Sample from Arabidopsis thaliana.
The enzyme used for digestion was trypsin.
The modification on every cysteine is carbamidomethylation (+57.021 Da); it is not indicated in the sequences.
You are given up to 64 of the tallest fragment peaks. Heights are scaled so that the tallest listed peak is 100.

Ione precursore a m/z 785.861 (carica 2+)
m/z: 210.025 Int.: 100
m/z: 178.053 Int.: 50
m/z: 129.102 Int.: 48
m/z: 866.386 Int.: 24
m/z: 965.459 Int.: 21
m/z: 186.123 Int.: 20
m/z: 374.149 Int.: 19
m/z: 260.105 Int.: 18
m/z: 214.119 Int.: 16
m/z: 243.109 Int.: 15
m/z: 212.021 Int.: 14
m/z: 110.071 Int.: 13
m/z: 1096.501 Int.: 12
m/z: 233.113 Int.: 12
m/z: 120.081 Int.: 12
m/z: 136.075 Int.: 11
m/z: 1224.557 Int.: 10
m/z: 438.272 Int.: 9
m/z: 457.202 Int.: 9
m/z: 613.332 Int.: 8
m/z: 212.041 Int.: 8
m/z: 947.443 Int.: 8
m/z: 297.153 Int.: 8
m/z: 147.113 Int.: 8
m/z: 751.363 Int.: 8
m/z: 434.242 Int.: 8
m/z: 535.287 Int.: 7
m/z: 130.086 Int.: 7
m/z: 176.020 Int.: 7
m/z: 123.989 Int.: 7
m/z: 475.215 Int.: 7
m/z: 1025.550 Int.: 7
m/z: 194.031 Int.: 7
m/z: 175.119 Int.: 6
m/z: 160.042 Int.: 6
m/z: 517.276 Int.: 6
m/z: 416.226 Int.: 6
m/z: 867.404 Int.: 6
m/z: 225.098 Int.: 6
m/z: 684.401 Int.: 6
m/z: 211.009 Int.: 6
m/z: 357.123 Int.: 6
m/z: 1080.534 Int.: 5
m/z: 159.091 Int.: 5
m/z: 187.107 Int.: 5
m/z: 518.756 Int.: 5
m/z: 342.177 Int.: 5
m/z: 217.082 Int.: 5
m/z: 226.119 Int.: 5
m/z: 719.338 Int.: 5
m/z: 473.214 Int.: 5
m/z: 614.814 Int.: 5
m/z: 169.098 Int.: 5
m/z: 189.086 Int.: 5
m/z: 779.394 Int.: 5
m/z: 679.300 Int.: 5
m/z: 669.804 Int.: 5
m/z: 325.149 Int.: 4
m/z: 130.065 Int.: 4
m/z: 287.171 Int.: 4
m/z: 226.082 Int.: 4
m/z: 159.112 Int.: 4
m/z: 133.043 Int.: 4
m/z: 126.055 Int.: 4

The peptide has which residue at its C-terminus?
Aspartate (D).

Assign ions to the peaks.
ion	m/z
y2	233.11
y4	475.22
b3	287.17
b4	434.24
b5	535.29
b7	751.36
b8	866.39
b9	965.46
b10	1096.50
b11	1224.56
b12(2+)	669.80
b13(2+)	719.34
y4-H2O	457.20
b4-H2O	416.23
b5-H2O	517.28
b9-H2O	947.44
QNV internal	342.18
MQN internal	374.15
imm. F	120.08

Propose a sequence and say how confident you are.
- GTKFTSEDVMQNVD (confidence 90%)

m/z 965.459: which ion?
m/z 965.459 represents b9, namely the first 9 residues (GTKFTSEDV), charge 1+.

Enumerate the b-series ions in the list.
b3, b4, b5, b7, b8, b9, b10, b11, b12 and b13.

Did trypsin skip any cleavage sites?
1 (after K3).

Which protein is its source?
Large ribosomal subunit protein uL24z (RPL26A, P51414), residues 133 to 146.